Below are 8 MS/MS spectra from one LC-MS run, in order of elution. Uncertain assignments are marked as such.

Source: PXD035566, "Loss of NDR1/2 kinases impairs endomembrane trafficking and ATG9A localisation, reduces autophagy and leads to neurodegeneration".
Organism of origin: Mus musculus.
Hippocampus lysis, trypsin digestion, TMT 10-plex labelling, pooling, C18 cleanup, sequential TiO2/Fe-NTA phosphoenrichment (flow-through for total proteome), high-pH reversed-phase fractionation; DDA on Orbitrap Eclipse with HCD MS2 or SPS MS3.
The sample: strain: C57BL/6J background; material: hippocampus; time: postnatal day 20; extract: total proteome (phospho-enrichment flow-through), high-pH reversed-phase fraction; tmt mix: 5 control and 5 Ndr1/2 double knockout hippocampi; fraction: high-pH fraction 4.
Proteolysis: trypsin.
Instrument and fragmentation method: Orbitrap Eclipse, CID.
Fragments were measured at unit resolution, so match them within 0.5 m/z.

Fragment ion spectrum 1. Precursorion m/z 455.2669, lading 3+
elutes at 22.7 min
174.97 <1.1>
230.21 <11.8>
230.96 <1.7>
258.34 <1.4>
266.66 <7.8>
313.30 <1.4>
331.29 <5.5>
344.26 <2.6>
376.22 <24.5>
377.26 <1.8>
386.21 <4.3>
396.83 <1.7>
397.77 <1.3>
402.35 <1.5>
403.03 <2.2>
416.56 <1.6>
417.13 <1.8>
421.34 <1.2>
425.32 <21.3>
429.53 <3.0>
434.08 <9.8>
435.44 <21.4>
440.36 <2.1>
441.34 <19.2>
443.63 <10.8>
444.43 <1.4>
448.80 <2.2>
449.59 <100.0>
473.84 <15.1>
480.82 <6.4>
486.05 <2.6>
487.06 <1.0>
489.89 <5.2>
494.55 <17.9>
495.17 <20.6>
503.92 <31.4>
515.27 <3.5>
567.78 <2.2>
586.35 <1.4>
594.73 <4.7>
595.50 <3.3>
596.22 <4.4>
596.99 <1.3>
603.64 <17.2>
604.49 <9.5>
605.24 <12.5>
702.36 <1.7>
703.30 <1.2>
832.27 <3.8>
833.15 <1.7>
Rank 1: [TMT6plex]-REGMERK[TMT6plex]
Assignment confidence: 99%
Intensity explained: 47%
Backbone bonds with an ion: 5 of 6
Matched peaks: 266.66 = y2^2; 331.29 = y3^2; 376.22 = y1; 377.26 = y1+i; 386.21 = b1; 425.32 = y5^2; 449.59 = precursor-H2O^3; 480.82 = y6-H2O^2; 489.89 = y6^2; 495.17 = b6^2; 832.27 = b5; 833.15 = b5+i

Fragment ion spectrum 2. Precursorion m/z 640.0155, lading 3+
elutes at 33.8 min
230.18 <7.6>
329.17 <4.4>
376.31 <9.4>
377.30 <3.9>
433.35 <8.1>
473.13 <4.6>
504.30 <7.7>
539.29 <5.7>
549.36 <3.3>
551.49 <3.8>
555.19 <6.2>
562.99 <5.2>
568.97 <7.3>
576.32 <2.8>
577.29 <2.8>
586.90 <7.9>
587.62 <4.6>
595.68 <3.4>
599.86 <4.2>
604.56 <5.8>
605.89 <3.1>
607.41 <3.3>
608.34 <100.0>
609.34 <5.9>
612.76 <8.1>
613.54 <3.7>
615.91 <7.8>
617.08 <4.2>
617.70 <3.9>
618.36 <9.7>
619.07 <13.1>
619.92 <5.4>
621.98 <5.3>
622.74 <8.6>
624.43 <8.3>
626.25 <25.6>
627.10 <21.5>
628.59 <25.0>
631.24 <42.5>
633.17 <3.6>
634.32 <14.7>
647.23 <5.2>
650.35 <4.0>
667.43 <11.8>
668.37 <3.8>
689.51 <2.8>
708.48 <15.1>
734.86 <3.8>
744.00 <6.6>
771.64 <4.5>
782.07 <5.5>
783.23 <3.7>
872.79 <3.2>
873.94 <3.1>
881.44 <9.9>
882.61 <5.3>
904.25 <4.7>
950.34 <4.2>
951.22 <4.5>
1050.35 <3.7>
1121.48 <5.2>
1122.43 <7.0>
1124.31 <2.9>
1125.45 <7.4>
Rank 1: [TMT6plex]-RHLEFSHDQYK[TMT6plex]
Assignment confidence: 95%
Intensity explained: 32%
Backbone bonds with an ion: 3 of 10
Matched peaks: 376.31 = y1; 539.29 = y2; 608.34 = a3; 618.36 = b3-H2O; 626.25 = b8^2; 634.32 = precursor-H2O^3; 667.43 = y3; 668.37 = y3+i

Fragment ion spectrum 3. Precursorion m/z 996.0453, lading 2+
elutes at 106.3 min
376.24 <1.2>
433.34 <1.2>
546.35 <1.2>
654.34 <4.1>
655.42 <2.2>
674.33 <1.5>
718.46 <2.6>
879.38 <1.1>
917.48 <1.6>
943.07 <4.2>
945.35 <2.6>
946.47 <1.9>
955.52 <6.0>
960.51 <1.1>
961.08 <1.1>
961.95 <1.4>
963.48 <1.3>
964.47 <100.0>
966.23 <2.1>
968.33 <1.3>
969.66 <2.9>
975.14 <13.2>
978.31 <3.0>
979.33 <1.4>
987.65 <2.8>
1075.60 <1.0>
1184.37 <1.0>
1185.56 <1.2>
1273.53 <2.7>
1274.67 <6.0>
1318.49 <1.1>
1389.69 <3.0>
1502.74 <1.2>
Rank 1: [TMT6plex]-M[Oxidation]LIDAQEAAEQLGK[TMT6plex]
Assignment confidence: 90%
Intensity explained: 7%
Backbone bonds with an ion: 5 of 13
Matched peaks: 376.24 = y1; 433.34 = y2; 546.35 = y3; 718.46 = b4; 945.35 = y7; 946.47 = y7+i; 1273.53 = y10

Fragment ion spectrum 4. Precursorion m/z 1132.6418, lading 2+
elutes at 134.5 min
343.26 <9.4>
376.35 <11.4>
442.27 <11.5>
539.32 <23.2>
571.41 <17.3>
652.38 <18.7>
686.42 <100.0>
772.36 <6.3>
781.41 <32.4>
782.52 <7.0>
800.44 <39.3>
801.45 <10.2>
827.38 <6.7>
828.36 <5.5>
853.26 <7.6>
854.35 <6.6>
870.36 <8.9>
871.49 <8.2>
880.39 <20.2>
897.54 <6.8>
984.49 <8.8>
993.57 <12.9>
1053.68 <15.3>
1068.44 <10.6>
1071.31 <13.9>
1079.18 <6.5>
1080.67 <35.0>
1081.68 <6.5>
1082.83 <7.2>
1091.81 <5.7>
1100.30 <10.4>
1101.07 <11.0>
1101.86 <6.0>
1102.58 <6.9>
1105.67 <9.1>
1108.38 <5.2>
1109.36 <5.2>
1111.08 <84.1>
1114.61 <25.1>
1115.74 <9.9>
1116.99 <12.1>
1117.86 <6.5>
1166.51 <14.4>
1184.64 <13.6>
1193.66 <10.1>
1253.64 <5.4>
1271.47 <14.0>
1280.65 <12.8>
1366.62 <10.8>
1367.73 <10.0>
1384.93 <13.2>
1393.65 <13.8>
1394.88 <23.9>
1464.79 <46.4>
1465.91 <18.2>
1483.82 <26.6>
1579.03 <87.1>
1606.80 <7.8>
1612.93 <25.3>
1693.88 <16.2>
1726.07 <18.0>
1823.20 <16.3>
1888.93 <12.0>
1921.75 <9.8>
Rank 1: [TMT6plex]-LVEDNPSSLSLVEIYK[TMT6plex]
Assignment confidence: 99%
Intensity explained: 60%
Backbone bonds with an ion: 14 of 15
Matched peaks: 343.26 = b1; 376.35 = y1; 442.27 = b2; 539.32 = y2; 571.41 = b3; 652.38 = y3; 686.42 = b4; 772.36 = a5; 781.41 = y4; 800.44 = b5; 801.45 = b5+i; 880.39 = b6-NH3 or y5; 897.54 = b6; 984.49 = b7; 993.57 = y6; 1080.67 = y7; 1081.68 = y7+i; 1184.64 = b9; 1193.66 = y8; 1253.64 = b10-H2O; 1280.65 = y9; 1464.79 = y11; 1465.91 = y11+i; 1483.82 = b12; 1579.03 = y12; 1612.93 = b13; 1693.88 = y13; 1726.07 = b14; 1888.93 = b15

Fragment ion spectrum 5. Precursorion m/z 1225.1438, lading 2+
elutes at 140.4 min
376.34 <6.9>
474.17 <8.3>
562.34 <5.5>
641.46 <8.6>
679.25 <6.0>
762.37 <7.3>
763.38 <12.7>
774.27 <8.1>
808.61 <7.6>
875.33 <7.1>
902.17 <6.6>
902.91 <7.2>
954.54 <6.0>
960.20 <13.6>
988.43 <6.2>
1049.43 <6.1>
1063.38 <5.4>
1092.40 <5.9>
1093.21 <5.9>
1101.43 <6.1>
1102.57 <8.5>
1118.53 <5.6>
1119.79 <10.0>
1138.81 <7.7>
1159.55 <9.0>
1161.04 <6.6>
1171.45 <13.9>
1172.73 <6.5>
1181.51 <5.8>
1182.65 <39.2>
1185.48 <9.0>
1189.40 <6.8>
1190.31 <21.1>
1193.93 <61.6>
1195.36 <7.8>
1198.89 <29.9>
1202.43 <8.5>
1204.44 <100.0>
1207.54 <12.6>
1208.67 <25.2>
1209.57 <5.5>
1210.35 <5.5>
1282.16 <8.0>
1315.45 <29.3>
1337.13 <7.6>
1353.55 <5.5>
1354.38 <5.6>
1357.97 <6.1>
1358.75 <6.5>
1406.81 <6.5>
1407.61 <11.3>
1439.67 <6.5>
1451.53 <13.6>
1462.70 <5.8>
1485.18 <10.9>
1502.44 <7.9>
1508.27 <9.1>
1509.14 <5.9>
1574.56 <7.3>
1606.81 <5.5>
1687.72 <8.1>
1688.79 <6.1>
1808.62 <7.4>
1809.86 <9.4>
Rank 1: [TMT6plex]-EDLGAC[Carbamidomethyl]LLQSAC[Carbamidomethyl]VLQEGK[TMT6plex]
Assignment confidence: 75%
Lower-ranked matches: something unlisted 25%
Matched peaks: 376.34 = y1; 474.17 = b2; 562.34 = y3; 875.33 = b6; 988.43 = b7; 1101.43 = b8

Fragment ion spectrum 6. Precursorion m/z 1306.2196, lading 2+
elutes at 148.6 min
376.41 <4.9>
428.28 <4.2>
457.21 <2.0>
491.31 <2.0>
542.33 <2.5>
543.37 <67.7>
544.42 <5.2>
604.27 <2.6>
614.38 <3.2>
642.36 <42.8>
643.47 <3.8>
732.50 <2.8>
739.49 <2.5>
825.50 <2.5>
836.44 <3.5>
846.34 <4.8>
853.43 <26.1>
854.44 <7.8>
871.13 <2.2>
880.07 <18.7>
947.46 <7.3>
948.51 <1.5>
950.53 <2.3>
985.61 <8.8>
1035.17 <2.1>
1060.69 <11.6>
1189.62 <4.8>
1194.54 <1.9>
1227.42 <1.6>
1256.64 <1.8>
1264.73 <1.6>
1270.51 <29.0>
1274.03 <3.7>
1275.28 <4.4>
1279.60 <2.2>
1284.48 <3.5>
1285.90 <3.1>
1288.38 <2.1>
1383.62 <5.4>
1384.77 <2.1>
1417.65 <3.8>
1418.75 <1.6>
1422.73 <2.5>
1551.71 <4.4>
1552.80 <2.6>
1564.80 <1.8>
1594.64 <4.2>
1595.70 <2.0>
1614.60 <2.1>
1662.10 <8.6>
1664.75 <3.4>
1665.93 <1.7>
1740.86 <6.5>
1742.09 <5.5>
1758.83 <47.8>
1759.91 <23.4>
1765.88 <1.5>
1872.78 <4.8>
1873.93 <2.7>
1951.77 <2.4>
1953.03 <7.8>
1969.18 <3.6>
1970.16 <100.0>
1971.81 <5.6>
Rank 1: [TMT6plex]-VVDVPNPPFDLELTNQLDK[TMT6plex]
Assignment confidence: 99%
Intensity explained: 84%
Backbone bonds with an ion: 16 of 18
Matched peaks: 376.41 = y1; 428.28 = b2; 491.31 = y2; 543.37 = b3; 544.42 = b3+i; 604.27 = y3; 614.38 = a4; 642.36 = b4; 643.47 = b4+i; 732.50 = y4; 739.49 = b5; 825.50 = a6; 836.44 = b6-NH3; 846.34 = y5; 853.43 = b6; 854.44 = b6+i; 880.07 = y13^2; 947.46 = y6; 948.51 = y6+i; 950.53 = b7; 985.61 = y15^2; 1035.17 = y16^2; 1060.69 = y7; 1189.62 = y8; 1194.54 = b9; 1417.65 = y10; 1418.75 = y10+i; 1422.73 = b11; 1551.71 = b12; 1552.80 = b12+i; 1564.80 = y11; 1662.10 = y12; 1664.75 = b13; 1665.93 = b13+i; 1740.86 = y13-H2O; 1758.83 = y13; 1759.91 = y13+i; 1765.88 = b14; 1872.78 = y14; 1873.93 = y14+i; 1953.03 = y15-NH3; 1970.16 = y15

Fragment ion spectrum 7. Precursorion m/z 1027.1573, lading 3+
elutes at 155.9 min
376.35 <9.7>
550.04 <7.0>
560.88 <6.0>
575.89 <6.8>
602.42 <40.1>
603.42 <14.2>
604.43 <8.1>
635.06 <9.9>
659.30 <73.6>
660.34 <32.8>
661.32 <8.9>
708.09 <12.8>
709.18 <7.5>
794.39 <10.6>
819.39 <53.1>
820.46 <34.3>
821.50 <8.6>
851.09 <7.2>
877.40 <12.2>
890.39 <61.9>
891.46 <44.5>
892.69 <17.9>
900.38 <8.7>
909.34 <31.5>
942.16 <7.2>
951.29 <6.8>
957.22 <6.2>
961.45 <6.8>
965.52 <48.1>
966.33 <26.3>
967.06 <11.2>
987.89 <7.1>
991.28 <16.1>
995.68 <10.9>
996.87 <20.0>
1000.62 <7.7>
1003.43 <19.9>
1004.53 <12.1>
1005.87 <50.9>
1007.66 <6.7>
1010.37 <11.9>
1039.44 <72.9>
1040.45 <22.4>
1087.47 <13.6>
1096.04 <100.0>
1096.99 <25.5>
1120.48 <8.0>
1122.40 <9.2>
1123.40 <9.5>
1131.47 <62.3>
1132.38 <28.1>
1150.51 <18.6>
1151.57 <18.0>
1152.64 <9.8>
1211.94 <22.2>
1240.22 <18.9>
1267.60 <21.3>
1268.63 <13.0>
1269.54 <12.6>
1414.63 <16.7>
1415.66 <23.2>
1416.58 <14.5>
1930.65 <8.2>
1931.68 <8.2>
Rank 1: [TMT6plex]-QVM[Oxidation]C[Carbamidomethyl]LQDFFGDDDIFIAC[Carbamidomethyl]GPEK[TMT6plex]
Assignment confidence: 99%
Intensity explained: 53%
Backbone bonds with an ion: 13 of 21
Matched peaks: 376.35 = y1; 560.88 = b7^2; 575.89 = y8^2; 602.42 = y3; 603.42 = y3+i; 659.30 = y4; 660.34 = y4+i; 819.39 = y5; 820.46 = y5+i; 851.09 = b12^2; 877.40 = b5; 890.39 = y6; 891.46 = y6+i; 909.34 = b13^2; 965.52 = b14^2; 1003.43 = y7; 1004.53 = y7+i; 1039.44 = b15^2; 1120.48 = b7; 1131.47 = b17^2; 1150.51 = y8; 1267.60 = b8; 1268.63 = b8+i; 1414.63 = b9

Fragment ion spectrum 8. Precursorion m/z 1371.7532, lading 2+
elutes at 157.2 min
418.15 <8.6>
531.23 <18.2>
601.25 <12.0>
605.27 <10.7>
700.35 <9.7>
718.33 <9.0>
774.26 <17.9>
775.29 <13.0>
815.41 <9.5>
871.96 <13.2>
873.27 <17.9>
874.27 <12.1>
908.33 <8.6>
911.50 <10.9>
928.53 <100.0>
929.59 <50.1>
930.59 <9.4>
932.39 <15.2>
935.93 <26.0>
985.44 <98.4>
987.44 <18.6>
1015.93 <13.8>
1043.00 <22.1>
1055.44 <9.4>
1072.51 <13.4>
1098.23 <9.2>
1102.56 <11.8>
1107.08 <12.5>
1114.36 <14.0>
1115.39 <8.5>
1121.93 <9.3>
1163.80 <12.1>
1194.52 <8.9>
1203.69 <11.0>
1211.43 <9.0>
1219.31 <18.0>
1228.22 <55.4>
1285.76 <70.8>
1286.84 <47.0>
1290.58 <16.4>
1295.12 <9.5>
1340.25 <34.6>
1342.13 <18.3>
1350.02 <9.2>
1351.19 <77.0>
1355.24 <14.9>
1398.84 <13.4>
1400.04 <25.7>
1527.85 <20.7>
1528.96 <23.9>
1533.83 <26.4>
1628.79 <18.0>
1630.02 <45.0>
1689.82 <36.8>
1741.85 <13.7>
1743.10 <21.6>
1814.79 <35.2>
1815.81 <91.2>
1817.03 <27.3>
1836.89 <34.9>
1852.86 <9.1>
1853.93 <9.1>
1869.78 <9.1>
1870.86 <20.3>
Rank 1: [Acetyl]-MDELQDVQLTEIK[TMT6plex]PLLNDK[TMT6plex]
Assignment confidence: 99%
Intensity explained: 43%
Backbone bonds with an ion: 12 of 18
Matched peaks: 418.15 = b3; 531.23 = b4; 605.27 = y3; 700.35 = y4-H2O; 718.33 = y4; 774.26 = b6; 815.41 = y10^2; 871.96 = y11^2; 873.27 = b7; 874.27 = b7+i; 911.50 = y6-NH3; 928.53 = y6; 929.59 = y6+i; 985.44 = y13^2; 1107.08 = y15^2; 1114.36 = b9; 1115.39 = b9+i; 1285.76 = y7; 1286.84 = y7+i; 1398.84 = y8; 1527.85 = y9; 1528.96 = y9+i; 1628.79 = y10; 1814.79 = b13